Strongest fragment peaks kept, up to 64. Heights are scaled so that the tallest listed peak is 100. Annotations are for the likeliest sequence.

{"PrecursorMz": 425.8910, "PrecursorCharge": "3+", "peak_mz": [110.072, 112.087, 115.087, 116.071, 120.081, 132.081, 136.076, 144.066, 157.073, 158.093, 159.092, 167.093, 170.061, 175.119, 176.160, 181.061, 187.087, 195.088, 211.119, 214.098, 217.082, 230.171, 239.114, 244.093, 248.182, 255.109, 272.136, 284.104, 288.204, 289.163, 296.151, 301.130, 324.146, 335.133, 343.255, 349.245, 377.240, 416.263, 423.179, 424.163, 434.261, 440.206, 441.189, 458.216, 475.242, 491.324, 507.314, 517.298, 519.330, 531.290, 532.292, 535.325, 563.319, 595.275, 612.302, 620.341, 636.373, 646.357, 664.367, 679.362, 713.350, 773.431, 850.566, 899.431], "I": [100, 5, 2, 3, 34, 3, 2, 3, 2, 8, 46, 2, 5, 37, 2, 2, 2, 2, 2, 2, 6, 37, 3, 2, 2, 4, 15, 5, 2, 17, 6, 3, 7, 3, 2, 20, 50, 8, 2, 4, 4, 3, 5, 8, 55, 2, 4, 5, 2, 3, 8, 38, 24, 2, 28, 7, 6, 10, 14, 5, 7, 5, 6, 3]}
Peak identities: 175.119 is y(1) +R | 289.163 is y(2) +N | 475.242 is y(3) +W | 612.302 is y(4) +H | 713.350 is y(5) +T | 899.431 is y(6) +W | 377.240 is b(1) +(tmt)-F | 563.319 is b(2) +W | 664.367 is b(3) +T | 158.093 is y(1)-NH3 | 272.136 is y(2)-NH3 | 458.216 is y(3)-NH3 | 595.275 is y(4)-NH3 | 646.357 is b(3)-H2O | 349.245 is a(1) | 535.325 is a(2) | 636.373 is a(3) | 211.119 is int TH-CO | 239.114 is int TH | 296.151 is int HW-CO | 301.130 is int WN | 324.146 is int HW | 110.072 is imm. H | 112.087 is imm. R-NH3 | 120.081 is imm. F | 159.092 is imm. W | 230.171 is cleaved tag
Ranked matches:
* (tmt)-FWTHWNR (prob. 0.99)
Mods: a TMT 6/10/11-plex tag on the N-terminus
Calculated mass: 1274.6512 Da
Precursor mass error: +0.0 ppm
Protein: Splicing factor 3A subunit 2 (SF3A2, Q15428)
Species: Homo sapiens
Observed mass: 1274.651 Da

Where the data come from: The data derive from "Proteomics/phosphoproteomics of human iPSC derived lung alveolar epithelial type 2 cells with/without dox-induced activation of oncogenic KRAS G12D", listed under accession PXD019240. Origin (species): Homo sapiens. Sample details: strain: iPSC line with NKX2-1 GFP and SFTPC tdTomato reporters; material: iPSC-derived alveolar epithelial type 2 cells; genotype: doxycycline-inducible KRAS G12D in AAVS1; extract: whole proteome; tmt mix: doxycycline vs vehicle. Cleavage enzyme: trypsin. The instrument was Q Exactive HF-X. Charge deconvolution was applied to those fragments whose charge was readable.